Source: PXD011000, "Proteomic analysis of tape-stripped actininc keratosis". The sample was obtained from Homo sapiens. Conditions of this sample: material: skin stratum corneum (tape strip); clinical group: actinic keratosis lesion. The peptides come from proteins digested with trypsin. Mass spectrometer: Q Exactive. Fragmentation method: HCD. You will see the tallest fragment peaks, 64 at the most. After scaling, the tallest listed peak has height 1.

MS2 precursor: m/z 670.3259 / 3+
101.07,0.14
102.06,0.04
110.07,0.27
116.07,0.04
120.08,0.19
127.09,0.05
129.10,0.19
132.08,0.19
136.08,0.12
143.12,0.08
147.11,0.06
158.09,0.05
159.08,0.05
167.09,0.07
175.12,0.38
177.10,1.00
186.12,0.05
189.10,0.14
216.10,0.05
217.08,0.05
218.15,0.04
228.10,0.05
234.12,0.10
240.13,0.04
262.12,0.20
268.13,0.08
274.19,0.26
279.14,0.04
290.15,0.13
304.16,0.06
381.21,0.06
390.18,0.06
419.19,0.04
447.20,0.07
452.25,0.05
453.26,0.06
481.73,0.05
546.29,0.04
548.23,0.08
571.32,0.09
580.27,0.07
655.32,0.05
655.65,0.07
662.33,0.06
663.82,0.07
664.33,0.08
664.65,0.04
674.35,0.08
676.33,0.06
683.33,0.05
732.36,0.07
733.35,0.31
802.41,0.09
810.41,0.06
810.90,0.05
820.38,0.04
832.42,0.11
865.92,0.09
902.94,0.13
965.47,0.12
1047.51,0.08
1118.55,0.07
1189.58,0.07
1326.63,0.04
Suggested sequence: [+57.0215]-FGQGVHHAASQVGKEEDR
P(correct): 0.90
Mods: carbamidomethylation on the N-terminus; Molecular formula: C84H129N29O29; Mass error: +2.4 ppm; Bond coverage: 16 of 17; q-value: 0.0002; Residues the ladder does not order: S10-Q11
Ions assigned:
* 101.07 = imm Q
* 102.06 = imm E
* 110.07 = imm H
* 120.08 = imm F
* 158.09 = y1-NH3
* 159.08 = internal AS
* 175.12 = y1
* 177.10 = a1
* 186.12 = internal GK
* 216.10 = internal SQ
* 234.12 = a2
* 262.12 = b2
* 290.15 = y2
* 390.18 = b3
* 419.19 = y3
* 447.20 = b4
* 481.73 = b9++
* 548.23 = y4
* 580.27 = b11-H2O++
* 663.82 = y12++
* 664.33 = prec-H2O+++
* 664.65 = prec-NH3+++
* 676.33 = y5
* 683.33 = b6
* 732.36 = y13++
* 733.35 = y6
* 810.41 = y15++
* 820.38 = b7
* 832.42 = y7
* 865.92 = y16-NH3++
* 902.94 = y17++
* 1047.51 = y9
* 1118.55 = y10
* 1189.58 = y11